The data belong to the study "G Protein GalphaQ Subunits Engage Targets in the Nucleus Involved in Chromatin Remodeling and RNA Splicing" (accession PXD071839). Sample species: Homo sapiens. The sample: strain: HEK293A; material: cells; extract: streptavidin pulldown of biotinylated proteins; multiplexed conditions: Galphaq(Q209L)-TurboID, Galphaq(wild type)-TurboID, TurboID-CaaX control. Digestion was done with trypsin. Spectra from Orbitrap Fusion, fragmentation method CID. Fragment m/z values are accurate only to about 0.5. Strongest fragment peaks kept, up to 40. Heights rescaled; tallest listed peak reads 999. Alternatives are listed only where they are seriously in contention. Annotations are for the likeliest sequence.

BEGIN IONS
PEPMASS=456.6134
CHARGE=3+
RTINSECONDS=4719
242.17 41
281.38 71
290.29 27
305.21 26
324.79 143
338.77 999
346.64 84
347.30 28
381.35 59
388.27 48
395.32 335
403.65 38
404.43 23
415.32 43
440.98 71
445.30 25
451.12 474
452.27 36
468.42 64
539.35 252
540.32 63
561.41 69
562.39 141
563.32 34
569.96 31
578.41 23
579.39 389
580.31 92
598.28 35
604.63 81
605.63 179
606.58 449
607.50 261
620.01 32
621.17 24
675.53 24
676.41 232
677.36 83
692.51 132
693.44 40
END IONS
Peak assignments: 579.39 is y3 | 692.51 is y4 | 346.64 is y4²⁺ | 468.42 is y6²⁺ | 562.39 is b2 | 676.41 is b3 | 395.32 is b4²⁺ | 561.41 is y3-H2O | 563.32 is b2 13C | 580.31 is y3 13C | 677.36 is b3 13C | 693.44 is y4 13C
Best hit: [TMTpro]-QENIAGK[TMTpro] - 0.85
PTMs: a TMTpro tag on the N-terminus and a TMTpro tag on K7
Error: +8.6 ppm
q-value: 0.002
From protein: Isoform 2 of B-cell lymphoma/leukemia 11B (BCL11B, Q9C0K0-2)
Species: Homo sapiens
Observed mass: 1366.818 Da
Residues the ladder does not order: A5-K7